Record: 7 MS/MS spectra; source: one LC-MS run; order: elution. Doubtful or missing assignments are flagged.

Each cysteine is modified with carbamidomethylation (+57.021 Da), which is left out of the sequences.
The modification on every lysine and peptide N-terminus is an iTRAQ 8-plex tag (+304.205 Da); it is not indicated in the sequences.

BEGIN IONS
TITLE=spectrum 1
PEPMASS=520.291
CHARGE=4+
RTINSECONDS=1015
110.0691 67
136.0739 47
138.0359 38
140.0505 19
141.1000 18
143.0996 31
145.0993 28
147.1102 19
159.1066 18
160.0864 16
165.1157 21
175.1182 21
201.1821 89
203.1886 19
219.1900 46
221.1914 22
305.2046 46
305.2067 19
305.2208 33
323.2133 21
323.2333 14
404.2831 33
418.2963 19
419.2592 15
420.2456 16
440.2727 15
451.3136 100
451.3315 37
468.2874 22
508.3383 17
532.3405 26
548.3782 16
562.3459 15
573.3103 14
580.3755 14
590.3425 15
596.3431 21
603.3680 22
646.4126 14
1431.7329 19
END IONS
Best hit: no confident match
Measured neutral mass: 2077.135 Da

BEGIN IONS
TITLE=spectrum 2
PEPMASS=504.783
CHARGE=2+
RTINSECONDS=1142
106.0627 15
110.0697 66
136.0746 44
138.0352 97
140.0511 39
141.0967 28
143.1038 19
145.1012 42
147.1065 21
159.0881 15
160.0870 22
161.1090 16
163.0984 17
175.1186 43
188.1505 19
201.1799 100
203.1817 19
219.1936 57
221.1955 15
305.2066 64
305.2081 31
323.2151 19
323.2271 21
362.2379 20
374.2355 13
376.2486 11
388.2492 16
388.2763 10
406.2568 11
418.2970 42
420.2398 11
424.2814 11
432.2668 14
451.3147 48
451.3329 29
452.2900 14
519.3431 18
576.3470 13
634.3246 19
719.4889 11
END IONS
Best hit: not identified
Measured neutral mass: 1007.551 Da

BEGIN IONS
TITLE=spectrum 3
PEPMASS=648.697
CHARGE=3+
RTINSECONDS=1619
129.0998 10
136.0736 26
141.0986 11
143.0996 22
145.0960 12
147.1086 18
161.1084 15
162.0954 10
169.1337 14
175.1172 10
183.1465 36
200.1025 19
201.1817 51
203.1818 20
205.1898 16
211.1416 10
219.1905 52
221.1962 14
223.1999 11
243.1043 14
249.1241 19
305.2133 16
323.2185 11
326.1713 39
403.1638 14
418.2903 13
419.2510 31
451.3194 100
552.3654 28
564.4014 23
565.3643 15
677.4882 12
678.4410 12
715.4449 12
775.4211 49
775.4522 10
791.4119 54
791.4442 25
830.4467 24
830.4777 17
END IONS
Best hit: NLGADLLIDYTK, tentative, 60%
Measured neutral mass: 1943.069 Da
Peak assignments: y1 +K 451.3194 | y2 +T 552.3654 | y4 +DY 830.4467 | b1 +N 419.2510 | b5 775.4211 | immonium Y 136.0736 | cleaved tag 305.2133

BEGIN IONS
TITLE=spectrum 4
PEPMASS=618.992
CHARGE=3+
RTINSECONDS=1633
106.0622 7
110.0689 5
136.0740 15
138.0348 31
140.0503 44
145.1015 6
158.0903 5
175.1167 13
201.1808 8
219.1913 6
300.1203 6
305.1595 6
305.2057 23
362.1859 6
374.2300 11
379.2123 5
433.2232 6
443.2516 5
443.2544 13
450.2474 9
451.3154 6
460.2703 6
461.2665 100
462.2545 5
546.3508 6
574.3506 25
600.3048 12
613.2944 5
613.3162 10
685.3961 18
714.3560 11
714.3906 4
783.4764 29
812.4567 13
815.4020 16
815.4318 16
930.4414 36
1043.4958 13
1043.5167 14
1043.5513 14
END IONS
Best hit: VHGDVPSHDFVWR, doubtful, 25%
Measured neutral mass: 1853.954 Da
Peak assignments: y1 +R 175.1167 | y3 +VW 460.2703 | y8 1043.4958 | b5 812.4567 | y1-NH3 158.0903 | p-NH3+++ 613.3162 | immonium H 110.0689

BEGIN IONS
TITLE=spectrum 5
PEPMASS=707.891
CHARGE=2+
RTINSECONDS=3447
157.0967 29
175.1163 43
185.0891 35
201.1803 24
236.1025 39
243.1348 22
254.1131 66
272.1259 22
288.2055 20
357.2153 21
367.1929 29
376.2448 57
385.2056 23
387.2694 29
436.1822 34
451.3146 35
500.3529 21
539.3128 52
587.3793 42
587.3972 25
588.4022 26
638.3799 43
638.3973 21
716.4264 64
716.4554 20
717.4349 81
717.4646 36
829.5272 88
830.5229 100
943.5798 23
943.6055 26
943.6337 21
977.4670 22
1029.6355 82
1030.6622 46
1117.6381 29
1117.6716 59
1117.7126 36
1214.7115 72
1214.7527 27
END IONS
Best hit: not identified
Measured neutral mass: 1413.767 Da

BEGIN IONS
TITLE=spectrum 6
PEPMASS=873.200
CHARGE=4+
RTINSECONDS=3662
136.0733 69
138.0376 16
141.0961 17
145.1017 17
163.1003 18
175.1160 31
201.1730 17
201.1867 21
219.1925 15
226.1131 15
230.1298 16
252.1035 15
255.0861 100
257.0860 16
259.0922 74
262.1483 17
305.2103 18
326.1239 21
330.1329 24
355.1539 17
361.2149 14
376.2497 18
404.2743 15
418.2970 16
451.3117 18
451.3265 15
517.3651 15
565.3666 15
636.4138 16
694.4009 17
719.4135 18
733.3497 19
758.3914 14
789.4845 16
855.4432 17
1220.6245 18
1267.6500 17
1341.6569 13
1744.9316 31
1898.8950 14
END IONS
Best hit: unidentified
Measured neutral mass: 3488.771 Da

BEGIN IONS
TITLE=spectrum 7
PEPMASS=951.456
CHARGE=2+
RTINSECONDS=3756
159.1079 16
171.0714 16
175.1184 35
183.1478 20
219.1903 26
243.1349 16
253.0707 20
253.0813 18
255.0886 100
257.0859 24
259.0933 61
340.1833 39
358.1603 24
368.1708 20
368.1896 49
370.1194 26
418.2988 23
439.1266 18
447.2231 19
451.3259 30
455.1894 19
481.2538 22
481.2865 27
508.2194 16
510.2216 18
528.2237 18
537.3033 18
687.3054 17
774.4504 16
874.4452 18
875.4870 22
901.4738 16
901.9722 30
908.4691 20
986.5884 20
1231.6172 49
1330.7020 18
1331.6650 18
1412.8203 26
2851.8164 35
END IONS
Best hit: not identified
Measured neutral mass: 1900.897 Da

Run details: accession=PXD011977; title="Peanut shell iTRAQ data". Taxonomy: Arachis hypogaea. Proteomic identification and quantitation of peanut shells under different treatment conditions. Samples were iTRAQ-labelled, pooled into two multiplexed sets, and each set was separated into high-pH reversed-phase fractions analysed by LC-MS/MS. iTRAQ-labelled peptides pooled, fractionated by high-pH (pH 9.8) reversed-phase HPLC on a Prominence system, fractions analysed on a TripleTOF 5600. Sample details: run type: fraction series; material: shell; extract: high-pH reversed-phase peptide fraction; itraq channels: mixed treatment conditions. Peptides were produced with trypsin as the protease. The measurements were made on TripleTOF 5600.